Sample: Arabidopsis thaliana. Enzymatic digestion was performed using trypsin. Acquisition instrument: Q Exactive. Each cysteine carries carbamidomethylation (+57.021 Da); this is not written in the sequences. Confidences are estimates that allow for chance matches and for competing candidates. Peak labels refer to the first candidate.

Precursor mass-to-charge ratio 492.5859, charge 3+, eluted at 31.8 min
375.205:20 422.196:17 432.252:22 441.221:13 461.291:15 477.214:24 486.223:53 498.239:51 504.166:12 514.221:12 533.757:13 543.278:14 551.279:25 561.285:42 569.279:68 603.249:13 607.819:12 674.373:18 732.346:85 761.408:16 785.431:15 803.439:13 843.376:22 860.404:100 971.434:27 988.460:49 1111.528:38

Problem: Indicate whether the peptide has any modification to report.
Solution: None to report.

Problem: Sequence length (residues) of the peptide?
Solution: Residues: 12.

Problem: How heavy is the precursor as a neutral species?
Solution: Mass (neutral) 1474.736 Da, computed as (m/z − 1.00728) × 3.

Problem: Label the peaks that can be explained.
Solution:
441.221: y3
498.239: y4
569.279: y5
732.346: y6
860.404: y7
988.460: y8
551.279: y9++
607.819: y10++
375.205: b3
843.376: y7-NH3
422.196: y7-NH3++
971.434: y8-NH3
486.223: y8-NH3++

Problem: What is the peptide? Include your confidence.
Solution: NFLLQQYAGHER (0.99)